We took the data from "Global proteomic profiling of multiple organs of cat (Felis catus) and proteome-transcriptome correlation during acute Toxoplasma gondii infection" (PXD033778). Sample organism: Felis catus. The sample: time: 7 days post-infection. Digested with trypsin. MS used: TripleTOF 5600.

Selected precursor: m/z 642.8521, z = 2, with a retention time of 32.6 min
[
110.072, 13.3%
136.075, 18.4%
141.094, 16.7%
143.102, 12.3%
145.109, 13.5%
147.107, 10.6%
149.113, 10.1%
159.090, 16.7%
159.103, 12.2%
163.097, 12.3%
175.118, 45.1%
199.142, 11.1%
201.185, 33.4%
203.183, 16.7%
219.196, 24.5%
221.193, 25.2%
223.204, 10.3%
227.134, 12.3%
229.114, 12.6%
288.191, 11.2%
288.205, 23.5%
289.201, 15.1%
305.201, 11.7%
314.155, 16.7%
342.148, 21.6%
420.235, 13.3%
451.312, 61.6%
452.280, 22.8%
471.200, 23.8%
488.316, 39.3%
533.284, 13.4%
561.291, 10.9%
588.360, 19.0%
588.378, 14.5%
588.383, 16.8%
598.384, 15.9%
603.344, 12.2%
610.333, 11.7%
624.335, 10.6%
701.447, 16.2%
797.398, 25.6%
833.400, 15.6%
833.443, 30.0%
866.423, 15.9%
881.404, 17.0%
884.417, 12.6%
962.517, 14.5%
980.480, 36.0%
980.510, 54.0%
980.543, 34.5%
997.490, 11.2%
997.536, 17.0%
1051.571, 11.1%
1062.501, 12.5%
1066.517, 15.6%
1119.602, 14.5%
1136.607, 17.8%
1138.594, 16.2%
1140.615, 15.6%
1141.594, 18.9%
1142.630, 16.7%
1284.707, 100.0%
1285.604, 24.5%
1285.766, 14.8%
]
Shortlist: {"[iTRAQ8plex]-FTEDSLLR": 0.99}
Precursor error: -10.2 ppm
Cleavages seen: 6 of 7
From protein: DNA (cytosine-5)-methyltransferase (DNMT1, A0ABI8ASC1)
Protein's organism: Felis catus
Residues whose order the peaks leave open: T2-E3
Assignments:
[
110.072, 13.3% "?"
136.075, 18.4% "?"
141.094, 16.7% "?"
143.102, 12.3% "?"
145.109, 13.5% "?"
147.107, 10.6% "?"
149.113, 10.1% "?"
159.090, 16.7% "?"
159.103, 12.2% "?"
163.097, 12.3% "?"
175.118, 45.1% "y1"
199.142, 11.1% "?"
201.185, 33.4% "?"
203.183, 16.7% "?"
219.196, 24.5% "?"
221.193, 25.2% "?"
223.204, 10.3% "?"
227.134, 12.3% "?"
229.114, 12.6% "?"
288.191, 11.2% "?"
288.205, 23.5% "y2"
289.201, 15.1% "?"
305.201, 11.7% "?"
314.155, 16.7% "?"
342.148, 21.6% "?"
420.235, 13.3% "?"
451.312, 61.6% "?"
452.280, 22.8% "b1"
471.200, 23.8% "?"
488.316, 39.3% "y4"
533.284, 13.4% "?"
561.291, 10.9% "?"
588.360, 19.0% "?"
588.378, 14.5% "?"
588.383, 16.8% "?"
598.384, 15.9% "?"
603.344, 12.2% "y5"
610.333, 11.7% "?"
624.335, 10.6% "?"
701.447, 16.2% "?"
797.398, 25.6% "b4"
833.400, 15.6% "?"
833.443, 30.0% "y7"
866.423, 15.9% "b5-H2O"
881.404, 17.0% "?"
884.417, 12.6% "b5"
962.517, 14.5% "?"
980.480, 36.0% "?"
980.510, 54.0% "?"
980.543, 34.5% "?"
997.490, 11.2% "?"
997.536, 17.0% "?"
1051.571, 11.1% "?"
1062.501, 12.5% "?"
1066.517, 15.6% "?"
1119.602, 14.5% "?"
1136.607, 17.8% "?"
1138.594, 16.2% "?"
1140.615, 15.6% "?"
1141.594, 18.9% "?"
1142.630, 16.7% "?"
1284.707, 100.0% "parent"
1285.604, 24.5% "?"
1285.766, 14.8% "?"
]